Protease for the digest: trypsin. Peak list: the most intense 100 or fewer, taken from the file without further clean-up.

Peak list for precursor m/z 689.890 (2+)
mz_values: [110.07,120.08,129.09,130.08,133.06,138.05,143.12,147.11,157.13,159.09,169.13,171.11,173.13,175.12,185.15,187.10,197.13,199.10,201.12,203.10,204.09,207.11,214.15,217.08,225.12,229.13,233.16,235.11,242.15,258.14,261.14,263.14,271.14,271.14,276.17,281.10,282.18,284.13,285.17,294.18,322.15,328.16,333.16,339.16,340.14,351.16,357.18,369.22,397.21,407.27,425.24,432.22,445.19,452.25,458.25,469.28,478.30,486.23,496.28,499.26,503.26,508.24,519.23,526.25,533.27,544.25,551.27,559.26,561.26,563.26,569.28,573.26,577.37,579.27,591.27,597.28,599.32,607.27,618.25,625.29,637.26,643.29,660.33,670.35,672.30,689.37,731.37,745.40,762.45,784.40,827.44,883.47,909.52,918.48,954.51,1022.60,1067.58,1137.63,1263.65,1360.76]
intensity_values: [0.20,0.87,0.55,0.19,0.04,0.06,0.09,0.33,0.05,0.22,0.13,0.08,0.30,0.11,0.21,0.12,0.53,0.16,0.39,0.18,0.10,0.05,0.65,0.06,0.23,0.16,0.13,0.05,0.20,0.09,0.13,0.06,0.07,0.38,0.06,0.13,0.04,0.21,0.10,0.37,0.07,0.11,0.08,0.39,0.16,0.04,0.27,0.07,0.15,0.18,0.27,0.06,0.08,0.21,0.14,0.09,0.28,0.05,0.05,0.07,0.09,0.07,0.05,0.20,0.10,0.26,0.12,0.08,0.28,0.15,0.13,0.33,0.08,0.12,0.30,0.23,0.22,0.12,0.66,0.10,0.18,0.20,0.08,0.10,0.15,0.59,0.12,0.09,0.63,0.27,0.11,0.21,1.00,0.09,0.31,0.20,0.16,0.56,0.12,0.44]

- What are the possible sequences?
  QLDIFANVALFK
Match confidence: 0.99
Lower-ranked matches: none in contention

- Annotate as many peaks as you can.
  147.11 (y1); 294.18 (y2); 407.27 (y3); 478.30 (y4); 577.37 (y5); 762.45 (y7); 909.52 (y8); 1022.60 (y9); 1137.63 (y10); 242.15 (b2); 357.18 (b3); 276.17 (y2-H2O); 225.12 (b2-NH3); 339.16 (b3-H2O); 340.14 (b3-NH3); 452.25 (b4-H2O); 599.32 (b5-H2O); 670.35 (b6-H2O); 784.40 (b7-H2O); 883.47 (b8-H2O); 954.51 (b9-H2O); 1067.58 (b10-H2O); 333.16 (int(FAN)); 432.22 (int(FANV)); 120.08 (imm F)